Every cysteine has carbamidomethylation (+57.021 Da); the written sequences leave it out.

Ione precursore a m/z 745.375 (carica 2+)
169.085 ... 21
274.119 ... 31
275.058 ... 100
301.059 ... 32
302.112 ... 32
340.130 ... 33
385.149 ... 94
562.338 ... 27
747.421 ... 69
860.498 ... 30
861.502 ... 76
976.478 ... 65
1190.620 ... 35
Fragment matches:
274.119,a2
302.112,b2
747.421,y6
860.498,y7
Top candidate: DWNDVIWAITTR 90%
PTMs: none
Chemical formula: C68H100N18O20
Backbone bonds with an ion: 3 of 11
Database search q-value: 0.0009
Residues whose order the peaks leave open: D1-W2, N3-V5, W7-R12

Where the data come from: Digestion enzyme: trypsin. Recorded with HCD fragmentation (instrument: Q Exactive Plus).